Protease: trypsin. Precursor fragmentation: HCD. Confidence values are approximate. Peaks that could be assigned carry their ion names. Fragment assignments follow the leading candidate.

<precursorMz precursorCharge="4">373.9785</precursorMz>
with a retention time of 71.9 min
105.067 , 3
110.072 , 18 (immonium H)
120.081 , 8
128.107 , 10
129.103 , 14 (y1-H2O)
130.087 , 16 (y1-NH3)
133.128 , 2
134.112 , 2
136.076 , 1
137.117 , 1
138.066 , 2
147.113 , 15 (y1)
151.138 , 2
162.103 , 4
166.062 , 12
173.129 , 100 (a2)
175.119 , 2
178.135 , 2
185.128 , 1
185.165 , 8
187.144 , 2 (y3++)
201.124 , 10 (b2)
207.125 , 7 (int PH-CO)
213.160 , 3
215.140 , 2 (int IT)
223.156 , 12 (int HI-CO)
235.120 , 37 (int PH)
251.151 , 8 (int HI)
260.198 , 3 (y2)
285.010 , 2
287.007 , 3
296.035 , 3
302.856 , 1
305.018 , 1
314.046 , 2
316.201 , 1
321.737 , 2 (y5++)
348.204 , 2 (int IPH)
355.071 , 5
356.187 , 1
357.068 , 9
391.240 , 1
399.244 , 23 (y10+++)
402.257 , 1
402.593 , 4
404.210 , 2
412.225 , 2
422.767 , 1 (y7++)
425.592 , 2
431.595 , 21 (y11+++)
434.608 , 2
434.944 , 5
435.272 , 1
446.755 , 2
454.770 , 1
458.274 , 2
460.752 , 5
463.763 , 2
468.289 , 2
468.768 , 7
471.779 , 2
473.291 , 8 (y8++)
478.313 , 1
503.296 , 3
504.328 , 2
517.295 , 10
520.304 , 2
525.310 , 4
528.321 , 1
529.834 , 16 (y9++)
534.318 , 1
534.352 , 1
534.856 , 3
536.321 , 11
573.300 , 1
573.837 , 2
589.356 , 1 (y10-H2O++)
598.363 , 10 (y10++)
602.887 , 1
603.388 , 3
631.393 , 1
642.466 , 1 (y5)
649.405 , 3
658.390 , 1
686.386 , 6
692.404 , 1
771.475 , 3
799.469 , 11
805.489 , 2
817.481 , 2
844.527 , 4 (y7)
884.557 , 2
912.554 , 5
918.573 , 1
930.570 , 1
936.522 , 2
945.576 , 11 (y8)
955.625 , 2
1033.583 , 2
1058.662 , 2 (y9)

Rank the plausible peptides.
SIPHITSDRLLIK
Confidence: very strong
Other candidates: n/a

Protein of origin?
Dihydropyrimidinase-related protein 1 (CRMP1, Q14194), residues 8 to 20.

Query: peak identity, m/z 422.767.
m/z 422.767 = y7++; the last 7 residues (SDRLLIK), charge 2+.

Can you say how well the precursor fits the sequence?
Computed m/z 373.9766, giving +5.1 ppm error.

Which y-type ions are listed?
y1, y2, y3, y5, y7, y8, y9, y10 and y11.